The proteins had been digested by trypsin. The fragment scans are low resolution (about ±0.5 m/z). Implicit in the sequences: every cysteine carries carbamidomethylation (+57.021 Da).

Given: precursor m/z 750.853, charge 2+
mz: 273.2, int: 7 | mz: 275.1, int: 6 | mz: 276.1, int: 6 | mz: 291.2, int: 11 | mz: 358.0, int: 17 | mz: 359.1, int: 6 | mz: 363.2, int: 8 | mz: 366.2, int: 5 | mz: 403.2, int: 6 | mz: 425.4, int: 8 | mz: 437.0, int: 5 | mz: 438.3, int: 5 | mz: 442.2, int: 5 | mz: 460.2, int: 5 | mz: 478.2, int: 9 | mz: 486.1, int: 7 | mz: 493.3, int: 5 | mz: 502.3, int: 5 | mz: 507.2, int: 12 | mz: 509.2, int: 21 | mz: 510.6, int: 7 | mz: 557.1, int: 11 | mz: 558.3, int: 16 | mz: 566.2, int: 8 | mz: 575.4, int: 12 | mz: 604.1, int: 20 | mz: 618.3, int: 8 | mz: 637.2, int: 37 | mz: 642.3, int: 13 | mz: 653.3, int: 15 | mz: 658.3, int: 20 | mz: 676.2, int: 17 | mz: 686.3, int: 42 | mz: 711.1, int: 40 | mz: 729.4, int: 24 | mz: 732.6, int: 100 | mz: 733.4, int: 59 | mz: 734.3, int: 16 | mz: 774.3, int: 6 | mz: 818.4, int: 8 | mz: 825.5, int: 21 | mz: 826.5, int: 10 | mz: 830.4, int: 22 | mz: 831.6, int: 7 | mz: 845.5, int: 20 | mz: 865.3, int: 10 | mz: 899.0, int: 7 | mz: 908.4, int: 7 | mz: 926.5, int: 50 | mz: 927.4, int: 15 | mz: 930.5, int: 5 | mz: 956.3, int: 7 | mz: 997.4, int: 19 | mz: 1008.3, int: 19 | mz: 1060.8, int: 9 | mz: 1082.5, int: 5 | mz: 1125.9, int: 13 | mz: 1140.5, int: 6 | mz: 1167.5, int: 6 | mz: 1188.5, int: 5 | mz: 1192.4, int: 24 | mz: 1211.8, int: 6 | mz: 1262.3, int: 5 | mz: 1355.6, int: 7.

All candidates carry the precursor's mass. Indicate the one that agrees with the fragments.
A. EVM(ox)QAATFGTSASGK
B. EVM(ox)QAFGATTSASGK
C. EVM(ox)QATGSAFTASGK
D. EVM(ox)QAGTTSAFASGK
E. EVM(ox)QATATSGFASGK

The answer is E.

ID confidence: 99%
Explained peaks:
- y3, 291.2
- y5, 509.2
- y6, 566.2
- y7, 653.3
- y9, 825.5
- y10, 926.5
- y11, 997.4
- y13²⁺, 637.2
- y14²⁺, 686.3
- b5, 575.4
- b6, 676.2
- y3-H2O, 273.2
- y10-H2O, 908.4
- b3-H2O, 358.0
- b4-H2O, 486.1
- b5-H2O, 557.1
- b5-NH3, 558.3
- b6-H2O, 658.3
- b7-H2O, 729.4
- b8-H2O, 830.4
- b12-H2O, 1192.4
- b3-H2O iso1, 359.1
- y9 iso1, 826.5
- b8-H2O iso1, 831.6
- y10 iso1, 927.4